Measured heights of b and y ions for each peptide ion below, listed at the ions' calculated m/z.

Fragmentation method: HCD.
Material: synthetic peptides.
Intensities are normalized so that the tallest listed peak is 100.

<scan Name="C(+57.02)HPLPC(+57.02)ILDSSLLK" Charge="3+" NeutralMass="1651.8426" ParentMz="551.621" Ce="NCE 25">
<mz_array>775.456 662.372 765.317 878.401 508.234 383.162 888.540 547.345 573.315 388.232 439.704 605.286 298.097 496.246 147.113 303.147 260.197 1048.571 553.760 444.774 460.313</mz_array>
<intensity_array>100 82 65 42 32 31 27 22 21 17 12 9 8 7 7 6 6 4 2 2 1</intensity_array>
<ion>"y_7" "y_6" "b_6" "b_7" "b_4" "b_6++" "y_8" "y_5" "y_10++" "y_7++" "b_7++" "b_5" "b_2" "b_8++" "y_1" "b_5++" "y_2" "y_9" "b_9++" "y_8++" "y_4"</ion>
</scan>

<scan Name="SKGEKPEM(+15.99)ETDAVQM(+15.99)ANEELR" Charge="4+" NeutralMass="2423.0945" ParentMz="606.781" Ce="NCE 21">
<mz_array>660.293 709.827 565.252 503.735 731.368 773.856 878.404 516.240 439.705 473.554 546.288 624.774 588.931 1006.462 847.374 417.246 669.959 288.203 175.119 440.531 646.301 553.269 366.188 626.945 882.893 330.669 216.134 696.825 567.261 736.996 402.198 530.293 712.974 588.788 1068.957 416.852 273.648 452.216</mz_array>
<intensity_array>100 79 67 39 35 30 28 18 14 14 13 11 10 7 7 7 6 5 4 4 4 4 3 3 3 3 2 2 1 1 1 1 1 1 1 1 1 1</intensity_array>
<ion>"b_12++" "b_13++" "b_15+++" "y_8++" "y_6" "b_14++" "y_7" "b_14+++" "y_7++" "b_13+++" "y_4" "b_11++" "b_16+++" "y_8" "b_15++" "y_3" "b_18+++" "y_2" "y_1" "b_12+++" "y_11++" "y_9++" "y_6++" "b_17+++" "b_16++" "y_5++" "b_2" "y_12++" "b_10++" "y_19+++" "b_4" "b_5" "b_19+++" "y_10++" "b_19++" "b_11+++" "y_4++" "b_8++"</ion>
</scan>

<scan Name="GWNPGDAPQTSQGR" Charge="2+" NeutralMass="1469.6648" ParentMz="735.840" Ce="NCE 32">
<mz_array>773.390 1113.528 557.268 244.108 844.427 1016.476 959.454 548.279 358.151 387.199 447.231 614.289 1227.571 232.140 698.289 360.199 676.337 175.119 422.717 1239.539 707.329</mz_array>
<intensity_array>100 99 98 53 46 22 17 16 13 10 9 8 7 5 5 5 4 3 2 2 1</intensity_array>
<ion>"y_7" "y_11" "y_11++" "b_2" "y_8" "y_10" "y_9" "y_5" "b_3" "y_7++" "y_4" "y_12++" "y_12" "y_2" "b_7" "y_3" "y_6" "y_1" "y_8++" "b_12" "y_13++"</ion>
</scan>

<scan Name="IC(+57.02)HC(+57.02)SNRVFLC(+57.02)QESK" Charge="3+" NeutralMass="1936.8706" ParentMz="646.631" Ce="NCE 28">
<mz_array>832.885 764.356 764.361 912.901 234.145 147.113 852.874 274.122 684.340 587.766 411.181 644.308 640.824 246.127 896.390 464.697</mz_array>
<intensity_array>100 46 46 29 22 19 17 17 10 9 8 8 6 6 6 5</intensity_array>
<ion>"y_13++" "y_12++" "y_6" "y_14++" "y_2" "y_1" "b_13++" "b_2" "y_11++" "b_9++" "b_3" "b_10++" "y_10++" "y_4++" "b_14++" "b_7++"</ion>
</scan>

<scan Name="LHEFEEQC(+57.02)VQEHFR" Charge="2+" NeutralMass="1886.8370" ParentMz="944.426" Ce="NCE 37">
<mz_array>251.150 380.193 1508.659 1637.701 459.246 1232.548 1103.505 975.447 1361.590 716.347 175.119 588.289 322.187 815.416 656.304 887.884 527.261 785.346 913.405 681.299 537.221 1172.504</mz_array>
<intensity_array>100 50 30 24 22 19 17 16 15 11 11 10 10 8 4 4 4 3 3 2 1 1</intensity_array>
<ion>"b_2" "b_3" "y_11" "y_12" "y_3" "y_9" "y_8" "y_7" "y_10" "y_5" "y_1" "y_4" "y_2" "y_6" "b_5" "y_13++" "b_4" "b_6" "b_7" "y_10++" "b_8++" "b_9"</ion>
</scan>

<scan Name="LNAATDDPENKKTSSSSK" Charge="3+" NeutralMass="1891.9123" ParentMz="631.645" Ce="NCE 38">
<mz_array>596.812 228.134 762.363 797.881 833.400 299.171 1192.617 798.363 724.384 711.839 596.289 654.326 147.113 966.521 483.764 548.286</mz_array>
<intensity_array>100 43 35 31 30 25 24 20 18 17 16 15 14 14 11 10</intensity_array>
<ion>"y_11++" "b_2" "y_14++" "y_15++" "y_16++" "b_3" "y_11" "b_8" "y_7" "y_13++" "y_6" "y_12++" "y_1" "y_9" "y_9++" "y_10++"</ion>
</scan>

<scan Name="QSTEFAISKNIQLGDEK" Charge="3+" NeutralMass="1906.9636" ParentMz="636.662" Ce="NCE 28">
<mz_array>658.364 731.899 566.304 622.846 846.944 916.473 276.155 561.288 689.346 890.460 796.420 448.204 802.430 522.788 1131.600 147.113 216.098 1044.568 881.436 317.146</mz_array>
<intensity_array>100 78 64 51 44 37 34 33 32 26 25 23 18 17 17 15 13 7 3 2</intensity_array>
<ion>"y_12++" "y_13++" "y_10++" "y_11++" "y_15++" "y_8" "y_2" "y_5" "y_6" "y_16++" "y_14++" "y_4" "y_7" "y_9++" "y_10" "y_1" "b_2" "y_9" "b_16++" "b_3"</ion>
</scan>

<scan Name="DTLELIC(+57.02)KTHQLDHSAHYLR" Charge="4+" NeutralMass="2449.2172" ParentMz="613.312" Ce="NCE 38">
<mz_array>883.431 883.453 746.394 175.119 217.082 739.368 588.325 803.416 659.362 451.266 1111.564 1239.623 998.480 688.845 442.230 294.666 620.315 572.293</mz_array>
<intensity_array>100 100 74 66 48 44 43 36 34 32 26 24 23 22 14 10 10 8</intensity_array>
<ion>"y_14++" "y_7" "y_6" "y_1" "b_2" "y_12++" "y_4" "y_13++" "y_5" "y_3" "y_9" "y_10" "y_8" "y_11++" "y_7++" "y_4++" "y_10++" "b_5"</ion>
</scan>

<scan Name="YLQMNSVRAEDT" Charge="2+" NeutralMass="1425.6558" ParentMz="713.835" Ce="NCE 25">
<mz_array>1022.457 1150.516 891.417 405.213 575.761 277.155 591.273 777.374 654.306 235.092 690.342 596.793 1192.578 992.498 632.304 536.254 1063.535 120.066 650.297 1263.600 532.271 435.172 737.329 1307.605 836.397 364.135 496.753 446.212</mz_array>
<intensity_array>100 72 67 61 47 43 36 32 25 18 17 16 15 13 10 9 8 6 5 5 5 4 4 3 3 2 2 1</intensity_array>
<ion>"y_9" "y_10" "y_8" "b_3" "y_10++" "b_2" "y_5" "y_7" "b_11++" "y_2" "y_6" "b_10++" "b_10" "b_8" "y_11++" "b_4" "b_9" "y_1" "b_5" "y_11" "b_9++" "y_4" "b_6" "b_11" "b_7" "y_3" "b_8++" "y_8++"</ion>
</scan>

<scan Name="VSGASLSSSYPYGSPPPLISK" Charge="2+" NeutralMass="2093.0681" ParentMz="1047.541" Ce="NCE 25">
<mz_array>1155.641 751.471 234.145 1318.704 654.419 1579.800 939.442 895.525 1492.768 515.282 1405.736 1343.611 557.366 838.503 347.229 602.314 315.166 1058.588 402.198 776.378 689.346 147.113 244.129 1692.884 1199.558 1779.916 659.856 1440.664 1256.579 460.313 187.108 578.324 1036.495 846.946 954.491 998.007 1860.938 1537.717</mz_array>
<intensity_array>100 98 20 16 14 14 13 12 12 11 11 9 8 8 7 5 5 4 4 3 3 3 2 2 2 2 2 1 1 1 1 1 1 1 1 1 1 1</intensity_array>
<ion>"y_11" "y_7" "y_2" "y_12" "y_6" "y_15" "b_10" "y_9" "y_14" "b_6" "y_13" "b_14" "y_5" "y_8" "y_3" "b_7" "b_4" "y_10" "b_5" "b_9" "b_8" "y_1" "b_3" "y_16" "b_12" "y_17" "y_12++" "b_15" "b_13" "y_4" "b_2" "y_11++" "b_11" "y_16++" "y_19++" "y_20++" "b_19" "b_16"</ion>
</scan>

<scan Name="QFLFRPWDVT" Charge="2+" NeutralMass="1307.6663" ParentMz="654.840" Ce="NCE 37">
<mz_array>1033.547 920.462 120.066 1090.547 773.394 276.134 1180.615 389.218 219.134 617.293 692.388 975.520 595.311 536.287 488.264</mz_array>
<intensity_array>100 66 44 44 27 23 19 14 13 11 6 6 4 2 2</intensity_array>
<ion>"y_8" "y_7" "y_1" "b_8" "y_6" "b_2" "y_9" "b_3" "y_2" "y_5" "b_5" "b_7" "b_9++" "b_4" "b_7++"</ion>
</scan>

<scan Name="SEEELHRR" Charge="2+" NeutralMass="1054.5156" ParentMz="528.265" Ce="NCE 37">
<mz_array>175.119 217.082 355.706 420.228 881.411 291.185 346.124 475.167</mz_array>
<intensity_array>100 40 28 25 21 20 18 13</intensity_array>
<ion>"y_1" "b_2" "y_5++" "y_6++" "b_7" "y_4++" "b_3" "b_4"</ion>
</scan>